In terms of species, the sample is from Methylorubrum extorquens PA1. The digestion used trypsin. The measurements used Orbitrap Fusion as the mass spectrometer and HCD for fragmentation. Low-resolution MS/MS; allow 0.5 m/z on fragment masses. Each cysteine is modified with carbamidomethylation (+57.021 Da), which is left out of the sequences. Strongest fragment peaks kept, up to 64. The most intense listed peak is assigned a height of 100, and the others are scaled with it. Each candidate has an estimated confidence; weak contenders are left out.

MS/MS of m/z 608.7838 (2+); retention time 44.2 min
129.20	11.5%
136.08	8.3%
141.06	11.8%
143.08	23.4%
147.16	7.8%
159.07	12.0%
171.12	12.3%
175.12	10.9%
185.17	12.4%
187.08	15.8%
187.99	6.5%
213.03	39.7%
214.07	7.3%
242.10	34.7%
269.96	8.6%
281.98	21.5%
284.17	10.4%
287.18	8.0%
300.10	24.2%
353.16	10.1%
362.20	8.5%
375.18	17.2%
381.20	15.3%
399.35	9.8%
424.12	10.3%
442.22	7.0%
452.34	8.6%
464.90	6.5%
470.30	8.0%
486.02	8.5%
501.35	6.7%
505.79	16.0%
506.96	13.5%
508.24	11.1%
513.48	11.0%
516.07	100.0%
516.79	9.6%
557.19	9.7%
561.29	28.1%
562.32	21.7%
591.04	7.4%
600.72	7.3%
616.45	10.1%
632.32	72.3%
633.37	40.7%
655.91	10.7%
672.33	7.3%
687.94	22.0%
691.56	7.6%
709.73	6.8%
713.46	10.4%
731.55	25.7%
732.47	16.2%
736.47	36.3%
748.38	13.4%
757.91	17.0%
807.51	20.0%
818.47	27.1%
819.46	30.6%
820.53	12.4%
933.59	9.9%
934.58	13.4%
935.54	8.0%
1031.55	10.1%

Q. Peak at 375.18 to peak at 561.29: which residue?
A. Between the peaks lies a gap of 186.11, matching tryptophan (W), for which the residue mass is 186.08.

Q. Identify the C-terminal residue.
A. Arginine, written R.

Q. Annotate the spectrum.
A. 175.12: y1 +R | 375.18: y3 +AE | 561.29: y4 +W | 632.32: y5 +A | 818.47: y7 +SV | 933.59: y8 +D | 516.07: y9^2 +P | 187.08: b2 +AD | 284.17: b3 +P | 287.18: y2-NH3 | 381.20: b4-H2O

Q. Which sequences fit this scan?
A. ADPDSVAWAER
Match confidence: firm, 99%

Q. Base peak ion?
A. That's y9^2 at m/z 516.07, in other words the last 9 residues (PDSVAWAER), charge 2+.

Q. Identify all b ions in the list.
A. b2 and b3.

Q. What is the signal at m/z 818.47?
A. m/z 818.47 = y7; the last 7 residues (SVAWAER), charge 1+.